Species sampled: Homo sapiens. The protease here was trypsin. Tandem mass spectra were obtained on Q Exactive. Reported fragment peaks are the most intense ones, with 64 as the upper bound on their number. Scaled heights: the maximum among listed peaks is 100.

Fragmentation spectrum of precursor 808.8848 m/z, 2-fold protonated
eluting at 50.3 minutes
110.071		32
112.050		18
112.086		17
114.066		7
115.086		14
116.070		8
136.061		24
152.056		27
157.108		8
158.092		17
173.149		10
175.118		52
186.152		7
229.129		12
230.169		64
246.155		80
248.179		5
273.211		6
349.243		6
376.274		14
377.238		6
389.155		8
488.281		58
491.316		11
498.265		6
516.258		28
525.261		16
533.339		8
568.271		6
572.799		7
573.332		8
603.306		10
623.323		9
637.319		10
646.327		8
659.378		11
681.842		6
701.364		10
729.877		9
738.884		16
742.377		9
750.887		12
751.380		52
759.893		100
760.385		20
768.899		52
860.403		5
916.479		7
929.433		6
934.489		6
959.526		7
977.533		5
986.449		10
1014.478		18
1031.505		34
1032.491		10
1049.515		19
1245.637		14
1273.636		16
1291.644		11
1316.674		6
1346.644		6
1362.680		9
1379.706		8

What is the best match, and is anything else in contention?
[TMT6plex]-FRGS[Phospho]QEDLEAR
Confidence: 0.99

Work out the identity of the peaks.
112.086 imm. R-NH3
157.108 y1-H2O
158.092 y1-NH3
175.118 y1
229.129 y2-NH3
230.169 intact tag
246.155 y2
349.243 a1
377.238 b1
488.281 y4
516.258 b7-H3PO4^2+
533.339 b2
572.799 b8-H3PO4^2+
573.332 b3-NH3
603.306 y5
637.319 b9-H3PO4^2+
659.378 b4-H3PO4
759.893 prec-H3PO4^2+
860.403 y7
916.479 b6-H3PO4
929.433 y8-H3PO4
986.449 y9-H3PO4
1031.505 b7-H3PO4
1273.636 b9-H3PO4